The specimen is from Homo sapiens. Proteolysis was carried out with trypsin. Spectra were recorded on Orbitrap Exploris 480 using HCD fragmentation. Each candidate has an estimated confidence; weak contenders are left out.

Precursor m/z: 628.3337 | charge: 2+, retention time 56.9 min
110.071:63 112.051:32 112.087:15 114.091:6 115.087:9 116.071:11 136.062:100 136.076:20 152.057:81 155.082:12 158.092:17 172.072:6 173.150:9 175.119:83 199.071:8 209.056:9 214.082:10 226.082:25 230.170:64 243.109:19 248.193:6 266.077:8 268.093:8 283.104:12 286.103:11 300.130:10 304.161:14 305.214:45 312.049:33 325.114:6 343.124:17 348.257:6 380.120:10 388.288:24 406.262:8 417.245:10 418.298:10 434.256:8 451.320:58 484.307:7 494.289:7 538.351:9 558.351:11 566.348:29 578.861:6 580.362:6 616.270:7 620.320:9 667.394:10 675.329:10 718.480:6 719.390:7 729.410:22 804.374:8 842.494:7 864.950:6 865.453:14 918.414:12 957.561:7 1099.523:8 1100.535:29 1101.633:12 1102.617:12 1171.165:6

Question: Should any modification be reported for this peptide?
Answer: Yes. To be listed: a TMTpro tag on K8.

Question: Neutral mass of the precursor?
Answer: Mass (neutral) 1254.653 Da, computed as (m/z − 1.00728) × 2.

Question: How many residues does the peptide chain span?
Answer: Residue count: 8.

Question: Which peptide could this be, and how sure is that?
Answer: NQGNLYDK[TMTpro] - near certain, 99%

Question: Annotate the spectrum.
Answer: 136.076 is immonium Y, 226.082 is b2-NH3, 243.109 is b2, 283.104 is b3-NH3, 300.130 is b3, 305.214 is cleaved tag, 451.320 is y1, 566.348 is y2, 729.410 is y3, 842.494 is y4

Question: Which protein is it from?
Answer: Dolichyl-diphosphooligosaccharide--protein glycosyltransferase subunit STT3B (STT3B, Q8TCJ2), residues 506 to 513.

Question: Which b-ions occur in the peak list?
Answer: b2 and b3.

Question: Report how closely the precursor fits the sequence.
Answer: theoretical_mz=628.3337; error=0.0 ppm.